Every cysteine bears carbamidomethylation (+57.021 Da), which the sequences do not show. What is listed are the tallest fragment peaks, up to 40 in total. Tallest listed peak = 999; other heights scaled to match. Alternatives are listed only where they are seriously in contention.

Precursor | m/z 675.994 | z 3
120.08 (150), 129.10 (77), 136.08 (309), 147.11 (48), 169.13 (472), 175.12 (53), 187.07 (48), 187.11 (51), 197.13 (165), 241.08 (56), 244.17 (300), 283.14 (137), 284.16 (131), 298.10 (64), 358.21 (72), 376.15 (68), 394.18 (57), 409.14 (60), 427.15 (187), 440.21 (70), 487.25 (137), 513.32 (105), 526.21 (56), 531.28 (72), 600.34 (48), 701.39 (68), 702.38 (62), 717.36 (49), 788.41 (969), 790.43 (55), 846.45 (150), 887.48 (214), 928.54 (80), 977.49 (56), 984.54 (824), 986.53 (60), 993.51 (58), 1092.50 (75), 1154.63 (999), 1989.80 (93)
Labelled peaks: 147.11 = y1, 244.17 = y2, 358.21 = y3, 487.25 = y4, 600.34 = y5, 701.39 = y6, 788.41 = y7, 887.48 = y8, 984.54 = y9, 187.07 = b2, 129.10 = y1-H2O, 298.10 = b3-H2O, 427.15 = b4-H2O, 526.21 = b5-H2O, 169.13 = internal PV-CO, 187.11 = internal VS, 197.13 = internal PV, 284.16 = internal SPV, 120.08 = F immonium, 136.08 = Y immonium
Peptide matches:
  EGEEVYFTSPVSTIENPK, probability 99%
Modifications: none; Chemical formula: C90H136N20O33; Share of listed intensity explained: 65%; Bonds covered: 10 of 17; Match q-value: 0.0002; Observed mass: 2024.960 Da; Stretches of unproven order: E1-G2, E3-S9

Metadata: Organisms in this study: Spodoptera frugiperda and Trichoplusia ni. Sample conditions: strain: High Five; material: cells; extract: tryptic peptides, high pH reversed-phase prefractionated; method: MaxQuant Andromeda peak list, HCD FTMS. Digestion: trypsin. Fragments with a clear isotope pattern were recalculated as singly charged ions.